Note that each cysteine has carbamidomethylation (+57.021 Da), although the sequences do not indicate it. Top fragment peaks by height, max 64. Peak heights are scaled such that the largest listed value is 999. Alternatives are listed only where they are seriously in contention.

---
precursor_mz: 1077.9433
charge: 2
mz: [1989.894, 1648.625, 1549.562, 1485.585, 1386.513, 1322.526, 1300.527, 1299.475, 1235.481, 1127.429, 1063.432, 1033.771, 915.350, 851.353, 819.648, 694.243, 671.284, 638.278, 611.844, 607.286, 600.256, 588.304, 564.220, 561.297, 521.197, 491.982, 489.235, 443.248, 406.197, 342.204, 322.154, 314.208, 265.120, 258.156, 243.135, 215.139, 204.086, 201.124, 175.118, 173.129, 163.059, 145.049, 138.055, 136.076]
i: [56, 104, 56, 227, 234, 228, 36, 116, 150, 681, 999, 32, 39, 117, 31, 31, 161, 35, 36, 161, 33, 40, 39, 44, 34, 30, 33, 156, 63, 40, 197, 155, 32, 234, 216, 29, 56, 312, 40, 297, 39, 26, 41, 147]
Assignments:
- 136.08: imm Y
- 173.13: a2+
- 175.12: y1+
- 201.12: b2+
- 215.14: LE-CO internal
- 243.14: LE internal
- 258.16: y2-CH4SO+
- 314.21: b3+
- 322.15: y2+
- 342.20: VLE internal
- 406.20: LEY internal
- 443.25: b4+
- 564.22: y9++
- 588.30: b5-H2O+
- 607.29: y5-CH4SO+
- 671.28: y5+
- 851.35: y7-CH4SO+
- 915.35: y7+
- 1063.43: y9-CH4SO+
- 1127.43: y9+
- 1235.48: y11-CH4SO+
- 1299.48: y11+
- 1386.51: y12+
- 1549.56: y13+
Potential peptides:
  TVLEYYSGDPDEDAYDM(ox)R (99%)
PTMs: oxidation on M17
Theoretical neutral mass: 2153.8735 Da
Precursor error: -0.7 ppm
Matched intensity: 80%
Bonds covered: 11 of 17
Measured neutral mass: 2153.872 Da

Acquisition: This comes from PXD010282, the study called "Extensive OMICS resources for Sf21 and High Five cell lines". The study's record names Spodoptera frugiperda and Trichoplusia ni. The sample: strain: High Five; material: cells; extract: tryptic peptides, high pH reversed-phase prefractionated; method: MaxQuant Andromeda peak list, HCD FTMS. Enzymatic digestion was performed using trypsin. Note that fragments of known charge are reported as if singly charged.